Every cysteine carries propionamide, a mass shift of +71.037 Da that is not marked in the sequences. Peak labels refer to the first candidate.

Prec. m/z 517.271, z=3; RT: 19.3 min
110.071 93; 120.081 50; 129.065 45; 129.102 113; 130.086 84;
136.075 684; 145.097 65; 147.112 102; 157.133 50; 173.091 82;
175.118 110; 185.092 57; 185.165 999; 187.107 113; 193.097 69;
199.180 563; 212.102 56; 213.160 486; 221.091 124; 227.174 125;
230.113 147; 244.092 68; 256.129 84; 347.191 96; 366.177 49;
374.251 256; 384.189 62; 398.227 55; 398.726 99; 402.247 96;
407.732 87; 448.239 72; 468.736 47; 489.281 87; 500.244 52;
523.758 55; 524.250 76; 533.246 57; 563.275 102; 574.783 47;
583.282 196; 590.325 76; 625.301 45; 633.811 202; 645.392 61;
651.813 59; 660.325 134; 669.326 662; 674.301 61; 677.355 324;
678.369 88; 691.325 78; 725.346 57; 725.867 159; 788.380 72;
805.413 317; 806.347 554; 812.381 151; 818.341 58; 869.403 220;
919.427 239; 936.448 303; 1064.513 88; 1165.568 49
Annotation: 147.112 = y(1); 374.251 = y(3); 489.281 = y(4); 590.325 = y(5); 677.355 = y(6); 805.413 = y(7); 936.448 = y(8); 468.736 = y(8)^2; 1064.513 = y(9); 1165.568 = y(10); 583.282 = y(10)^2; 633.811 = y(11)^2; 669.326 = y(12)^2; 725.867 = y(13)^2; 213.160 = b(2); 129.102 = y(1)-H2O; 130.086 = y(1)-NH3; 660.325 = y(6)-NH3; 788.380 = y(7)-NH3; 919.427 = y(8)-NH3; 523.758 = y(9)-H2O^2; 524.250 = y(9)-NH3^2; 625.301 = y(11)-NH3^2; 185.165 = a(2); 145.097 = internal-AT-CO; 173.091 = internal-AT; 212.102 = internal-TQ-H2O; 230.113 = internal-TQ
Possible identities:
1. VLATTQMQSTDARK 0.99
PTMs: none
Molecular formula: C63H112N20O23S
Monoisotopic mass: 1548.7930 Da
Intensity explained: 55%
Cleavages seen: 12 of 13
Order taken from the database: A12-R13

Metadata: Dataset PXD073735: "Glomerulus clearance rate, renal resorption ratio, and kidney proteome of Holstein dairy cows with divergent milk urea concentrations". The sample comes from Bos taurus. The sample: strain: German Holstein; material: kidney cortex and medulla; medium: total mixed ration, 15% crude protein. Protease for the digest: trypsin. These spectra were measured on Q Exactive HF.